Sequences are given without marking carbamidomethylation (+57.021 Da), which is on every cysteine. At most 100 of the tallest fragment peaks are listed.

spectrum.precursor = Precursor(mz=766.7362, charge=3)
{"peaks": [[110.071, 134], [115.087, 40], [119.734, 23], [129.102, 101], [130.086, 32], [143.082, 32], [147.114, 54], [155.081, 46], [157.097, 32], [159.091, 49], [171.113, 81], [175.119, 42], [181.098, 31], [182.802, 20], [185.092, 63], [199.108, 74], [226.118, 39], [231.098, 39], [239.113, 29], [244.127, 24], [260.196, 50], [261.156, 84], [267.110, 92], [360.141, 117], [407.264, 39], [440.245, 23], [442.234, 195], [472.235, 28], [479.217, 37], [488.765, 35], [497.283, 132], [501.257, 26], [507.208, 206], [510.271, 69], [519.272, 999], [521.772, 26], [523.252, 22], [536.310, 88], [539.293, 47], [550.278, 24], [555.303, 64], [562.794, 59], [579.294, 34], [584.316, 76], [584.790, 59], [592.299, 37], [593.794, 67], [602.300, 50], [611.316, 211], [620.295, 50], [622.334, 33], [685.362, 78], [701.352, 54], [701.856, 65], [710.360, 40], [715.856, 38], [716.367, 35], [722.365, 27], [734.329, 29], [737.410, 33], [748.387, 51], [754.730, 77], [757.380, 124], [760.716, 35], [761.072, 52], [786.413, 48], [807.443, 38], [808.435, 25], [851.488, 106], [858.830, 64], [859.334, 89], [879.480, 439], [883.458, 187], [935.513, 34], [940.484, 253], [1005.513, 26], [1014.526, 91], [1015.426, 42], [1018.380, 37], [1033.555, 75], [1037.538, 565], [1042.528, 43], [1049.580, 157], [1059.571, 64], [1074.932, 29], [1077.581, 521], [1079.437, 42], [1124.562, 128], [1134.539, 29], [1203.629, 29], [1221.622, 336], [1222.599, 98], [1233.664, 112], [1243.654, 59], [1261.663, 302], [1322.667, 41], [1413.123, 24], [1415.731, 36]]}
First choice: AAQGARPGGLPTPSPGPTTSPGPAR [very strong, 99%]
Chemical formula: C98H160N32O32
Calculated mass: 2297.1876 Da
Organism: Mus musculus
Order not fixed by the main ion series: G4-R6, P7-L10, P21-A24
Identified fragments: 519.272 -> y11++; 1037.538 -> y11+; 1077.581 -> b12+; 879.480 -> b10+; 1221.622 -> y13+; 1261.663 -> b14+; 940.484 -> y10+; 611.316 -> y13++; 442.234 -> y9++; 883.458 -> y9+; 1049.580 -> a12+; 497.283 -> y5+; 1124.562 -> y12+; 1233.664 -> a14+; 851.488 -> a10+; 1014.526 -> y22++; 171.113 -> GL internal; 685.362 -> y7+; 584.316 -> y6+; 199.108 -> PT internal; 510.271 -> y11-H2O++; 701.856 -> y15-NH3++; 1059.571 -> b12-H2O+; 555.303 -> b6+; 185.092 -> PS internal; 562.794 -> y12++; 1243.654 -> b14-H2O+; 701.352 -> y15-H2O++; 748.387 -> b9-H2O+; 786.413 -> y8+; 539.293 -> b12++; 155.081 -> PG internal; 175.119 -> y1+; 1322.667 -> y14+; 710.360 -> y15++; 115.087 -> a2+; 226.118 -> GPA internal; 1415.731 -> b16+; 488.765 -> b11++; 622.334 -> b14-H2O++; 143.082 -> b2+; 157.097 -> PS-CO internal; 181.098 -> PT-H2O internal; 440.245 -> b10++

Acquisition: Species in the dataset: Homo sapiens and Mus musculus. Conditions of this sample: strain: C57BL/6; material: cerebellum; genotype: wild type; extract: whole tissue lysate (8 M urea); method: Orbitrap Exploris 480. Enzyme: trypsin. Fragmentation was done with HCD.